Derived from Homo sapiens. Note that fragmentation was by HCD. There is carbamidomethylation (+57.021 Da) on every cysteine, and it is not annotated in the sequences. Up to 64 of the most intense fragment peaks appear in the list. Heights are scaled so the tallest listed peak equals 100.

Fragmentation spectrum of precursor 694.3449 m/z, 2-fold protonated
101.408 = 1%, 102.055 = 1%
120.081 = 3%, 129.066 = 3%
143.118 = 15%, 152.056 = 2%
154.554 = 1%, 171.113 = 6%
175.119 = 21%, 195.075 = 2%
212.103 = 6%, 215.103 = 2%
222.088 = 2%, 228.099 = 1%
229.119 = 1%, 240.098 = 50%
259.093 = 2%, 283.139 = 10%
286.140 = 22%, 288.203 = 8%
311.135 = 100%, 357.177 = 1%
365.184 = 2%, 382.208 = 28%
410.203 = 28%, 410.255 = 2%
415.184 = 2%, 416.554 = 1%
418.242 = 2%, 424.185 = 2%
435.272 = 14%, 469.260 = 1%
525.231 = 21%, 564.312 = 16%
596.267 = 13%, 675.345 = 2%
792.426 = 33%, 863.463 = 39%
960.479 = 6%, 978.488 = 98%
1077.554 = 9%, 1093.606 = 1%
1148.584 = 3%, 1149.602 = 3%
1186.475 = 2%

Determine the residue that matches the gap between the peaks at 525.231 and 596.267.
The difference is 71.036, which corresponds to alanine (A), residue mass 71.037.

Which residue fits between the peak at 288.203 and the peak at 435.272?
With a residue mass of 147.068, phenylalanine (F) matches the gap of 147.069.

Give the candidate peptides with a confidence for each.
[-17.0265]-QQAVDAVEEFLR (secure)

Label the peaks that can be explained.
175.12 y1 +R, 288.20 y2 +L, 435.27 y3 +F, 564.31 y4 +E, 792.43 y6 +VE, 863.46 y7 +A, 978.49 y8 +D, 1077.55 y9 +V, 1148.58 y10 +A, 240.10 b2 +[-17.0265]-QQ, 311.14 b3 +A, 410.20 b4 +V, 525.23 b5 +D, 596.27 b6 +A, 418.24 y3-17, 675.35 y5-18, 960.48 y8-18, 222.09 b2-18, 212.10 a2, 283.14 a3, 382.21 a4, 143.12 internal-AV-28, 171.11 internal-AV, 215.10 internal-VD, 229.12 internal-VE, 259.09 internal-EE, 286.14 internal-AVD, 357.18 internal-AVDA, 415.18 internal-DAVE, 102.06 immonium E, 120.08 immonium F

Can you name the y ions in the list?
y1, y2, y3, y4, y6, y7, y8, y9 and y10.

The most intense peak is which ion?
What appears at m/z 311.135 is b3, namely the first 3 residues (QQA), charge 1+.

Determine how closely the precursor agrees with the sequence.
m/z (calc) = 694.3462; error = -1.9 ppm.